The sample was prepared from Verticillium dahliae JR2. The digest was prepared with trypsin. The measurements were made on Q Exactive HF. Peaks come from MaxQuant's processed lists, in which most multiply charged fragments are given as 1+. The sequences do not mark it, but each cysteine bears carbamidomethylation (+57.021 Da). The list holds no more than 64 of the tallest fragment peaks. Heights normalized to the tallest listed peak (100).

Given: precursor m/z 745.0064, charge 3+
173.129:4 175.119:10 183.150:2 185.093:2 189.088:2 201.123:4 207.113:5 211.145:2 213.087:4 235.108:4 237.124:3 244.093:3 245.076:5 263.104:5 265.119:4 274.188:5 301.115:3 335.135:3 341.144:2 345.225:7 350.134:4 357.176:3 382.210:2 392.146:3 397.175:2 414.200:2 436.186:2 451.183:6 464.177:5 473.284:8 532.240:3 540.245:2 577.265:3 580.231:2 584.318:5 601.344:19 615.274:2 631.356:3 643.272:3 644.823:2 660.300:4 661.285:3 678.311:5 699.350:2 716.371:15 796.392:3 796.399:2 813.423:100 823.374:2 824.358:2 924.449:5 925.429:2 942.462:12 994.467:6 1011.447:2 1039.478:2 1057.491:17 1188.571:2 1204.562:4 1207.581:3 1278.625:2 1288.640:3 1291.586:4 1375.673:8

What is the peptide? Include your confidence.
YGNELTYTSFDEPDQQAVR - very strong, 99%

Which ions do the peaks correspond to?
ion	m/z
y7+	813.423
y5+	601.344
y9+	1057.491
y6+	716.371
y8+	942.462
y1+	175.119
y4+	473.284
y3+	345.225
int. TSFD	451.183
int. DE	245.076
y5-NH3+	584.318
int. FD	263.104
y2+	274.188
b6+	678.311
y8-H2O+	924.449
int. SF-CO	207.113
b4+	464.177
y11+	1291.586
int. SFD	350.134
y10+	1204.562
b6-H2O+	660.300
int. TY	265.119
int. SF	235.108
int. PD	213.087
b5+	577.265
int. NE	244.093
b3+	335.135
int. TY-CO	237.124
int. GNE	301.115
int. NEL	357.176
y7-NH3+	796.392
b6-NH3+	661.285
int. FDE	392.146
b9-H2O+	1011.447
y9-H2O+	1039.478
int. PDQ	341.144
a4+	436.186
int. GNEL	414.200
int. TS	189.088
int. PD-CO	185.093
int. PDQQA	540.245

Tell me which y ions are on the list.
y1, y2, y3, y4, y5, y6, y7, y8, y9, y10 and y11.

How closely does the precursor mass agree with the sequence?
Referenced to the computed m/z of 745.0063, the error is +0.1 ppm.

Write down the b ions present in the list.
b3, b4, b5 and b6.